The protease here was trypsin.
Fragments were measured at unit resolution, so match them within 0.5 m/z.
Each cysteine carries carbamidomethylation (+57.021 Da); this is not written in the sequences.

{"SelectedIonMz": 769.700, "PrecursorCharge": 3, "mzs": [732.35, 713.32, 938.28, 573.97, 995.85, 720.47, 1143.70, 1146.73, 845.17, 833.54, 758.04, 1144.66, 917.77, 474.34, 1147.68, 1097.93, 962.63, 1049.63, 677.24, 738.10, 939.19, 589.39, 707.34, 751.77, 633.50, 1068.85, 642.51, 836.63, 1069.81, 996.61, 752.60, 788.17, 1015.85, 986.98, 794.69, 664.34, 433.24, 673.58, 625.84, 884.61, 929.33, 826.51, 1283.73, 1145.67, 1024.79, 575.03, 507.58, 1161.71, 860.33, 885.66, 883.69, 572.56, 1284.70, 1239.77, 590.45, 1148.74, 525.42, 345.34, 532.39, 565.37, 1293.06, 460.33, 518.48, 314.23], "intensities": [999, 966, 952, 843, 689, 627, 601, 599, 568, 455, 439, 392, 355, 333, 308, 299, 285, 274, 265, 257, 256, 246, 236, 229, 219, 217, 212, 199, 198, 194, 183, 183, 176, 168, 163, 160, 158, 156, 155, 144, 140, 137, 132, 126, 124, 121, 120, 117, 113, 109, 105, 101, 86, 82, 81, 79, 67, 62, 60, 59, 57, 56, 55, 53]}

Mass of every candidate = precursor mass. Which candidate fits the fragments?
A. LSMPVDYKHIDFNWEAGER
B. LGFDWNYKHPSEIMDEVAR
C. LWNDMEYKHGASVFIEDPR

The peptide is LGFDWNYKHPSEIMDEVAR (B). In terms of matched b and y ions, the counts are 3 for A, 26 for B and 3 for C.

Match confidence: very strong, 99%
Marked peaks: 345.34 y3; 433.24 b4; 474.34 y4; 525.42 y9++; 572.56 b9-H2O++; 573.97 y10++; 589.39 y5; 590.45 y5 iso1; 625.84 y15+++; 633.50 y11-H2O++; 642.51 y11++; 664.34 y16+++ or b11-H2O++; 673.58 b11++; 713.32 y17+++; 720.47 y6; 732.35 y18+++; 738.10 b12++; 788.17 y13++; 794.69 b13++; 833.54 y7; 845.17 y14++; 860.33 b14++; 917.77 b15++; 938.28 y15++; 962.63 y8; 995.85 y16++; 1049.63 y9; 1097.93 y18++; 1143.70 b9-H2O; 1144.66 b9-H2O iso1; 1146.73 y10; 1147.68 y10 iso1; 1161.71 b9; 1283.73 y11; 1284.70 y11 iso1